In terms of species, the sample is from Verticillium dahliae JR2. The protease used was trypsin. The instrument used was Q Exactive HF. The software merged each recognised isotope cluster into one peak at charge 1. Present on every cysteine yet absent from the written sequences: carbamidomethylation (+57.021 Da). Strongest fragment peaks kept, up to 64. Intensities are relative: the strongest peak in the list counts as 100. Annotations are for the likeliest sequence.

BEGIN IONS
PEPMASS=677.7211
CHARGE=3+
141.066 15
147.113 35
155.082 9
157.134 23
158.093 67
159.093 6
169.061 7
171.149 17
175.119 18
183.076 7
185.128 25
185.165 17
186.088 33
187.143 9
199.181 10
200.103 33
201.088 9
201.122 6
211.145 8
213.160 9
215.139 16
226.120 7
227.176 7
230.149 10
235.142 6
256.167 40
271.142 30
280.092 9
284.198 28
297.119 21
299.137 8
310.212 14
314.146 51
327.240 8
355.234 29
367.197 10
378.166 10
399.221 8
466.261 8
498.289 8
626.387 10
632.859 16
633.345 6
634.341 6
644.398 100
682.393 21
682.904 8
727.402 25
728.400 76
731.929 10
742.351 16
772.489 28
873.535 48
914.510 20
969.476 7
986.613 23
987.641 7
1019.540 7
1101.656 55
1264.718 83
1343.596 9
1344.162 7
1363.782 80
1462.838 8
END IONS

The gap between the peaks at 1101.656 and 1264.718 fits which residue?
That is a gap of 163.062, so it matches tyrosine (Y) (residue mass 163.063).

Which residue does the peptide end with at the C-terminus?
Lysine, symbol K.

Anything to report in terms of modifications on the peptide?
No, none to report.

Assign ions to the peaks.
147.113 -> y1 +K | 644.398 -> y6 | 772.489 -> y7 +K | 873.535 -> y8 +T | 986.613 -> y9 +L | 1101.656 -> y10 +D | 1264.718 -> y11 +Y | 632.859 -> y11²⁺ | 1363.782 -> y12 +V | 682.393 -> y12²⁺ | 1462.838 -> y13 +V | 731.929 -> y13²⁺ | 186.088 -> b2 +NA | 314.146 -> b3 +Q | 215.139 -> y4-NH3²⁺ | 626.387 -> y6-H2O | 169.061 -> b2-NH3 | 297.119 -> b3-NH3 | 158.093 -> a2 | 157.134 -> internal-AL-CO | 185.128 -> internal-AL | 185.165 -> internal-LV-CO | 200.103 -> internal-AQ | 201.122 -> internal-SL | 213.160 -> internal-LV | 230.149 -> internal-TK | 256.167 -> internal-AAL | 271.142 -> internal-AQA | 284.198 -> internal-ALV | 355.234 -> internal-AALV | 378.166 -> internal-VYD | 399.221 -> internal-PTSL | 498.289 -> internal-PTSLV

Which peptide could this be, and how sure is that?
NAQAALVVYDLTKPTSLVK
Assignment confidence: 99%

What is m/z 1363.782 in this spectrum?
mz=1363.782; ion=y12; description=the last 12 residues (VYDLTKPTSLVK), charge 1+

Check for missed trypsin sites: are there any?
Missed cleavages: none.